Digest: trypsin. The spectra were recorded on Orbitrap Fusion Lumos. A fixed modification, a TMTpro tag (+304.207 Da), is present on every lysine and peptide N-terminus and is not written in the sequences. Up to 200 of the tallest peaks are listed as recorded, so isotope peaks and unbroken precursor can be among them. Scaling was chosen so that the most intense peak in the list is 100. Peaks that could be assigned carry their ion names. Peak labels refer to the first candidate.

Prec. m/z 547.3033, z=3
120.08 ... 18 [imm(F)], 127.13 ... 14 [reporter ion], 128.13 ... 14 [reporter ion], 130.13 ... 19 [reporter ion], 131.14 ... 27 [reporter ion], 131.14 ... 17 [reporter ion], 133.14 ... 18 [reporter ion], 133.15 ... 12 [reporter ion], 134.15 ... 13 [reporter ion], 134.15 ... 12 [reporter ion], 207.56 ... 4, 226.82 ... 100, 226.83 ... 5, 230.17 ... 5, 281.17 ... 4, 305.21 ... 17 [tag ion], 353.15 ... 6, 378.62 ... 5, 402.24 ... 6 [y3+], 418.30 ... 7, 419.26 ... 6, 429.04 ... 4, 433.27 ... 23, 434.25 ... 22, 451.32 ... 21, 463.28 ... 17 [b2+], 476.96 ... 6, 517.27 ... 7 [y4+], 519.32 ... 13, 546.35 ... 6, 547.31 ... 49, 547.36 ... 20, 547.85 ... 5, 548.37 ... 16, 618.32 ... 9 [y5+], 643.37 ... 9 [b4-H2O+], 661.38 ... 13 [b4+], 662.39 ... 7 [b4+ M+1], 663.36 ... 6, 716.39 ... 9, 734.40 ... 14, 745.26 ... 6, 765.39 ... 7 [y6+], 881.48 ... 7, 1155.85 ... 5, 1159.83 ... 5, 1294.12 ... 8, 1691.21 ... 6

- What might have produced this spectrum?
  - ASPTLTFTDINR: 99%

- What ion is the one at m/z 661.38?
  The m/z 661.38 peak is b4+, meaning the first 4 residues (ASPT), charge 1+.

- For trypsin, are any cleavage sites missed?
  Missed sites: 0.

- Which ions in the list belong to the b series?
  b2 and b4.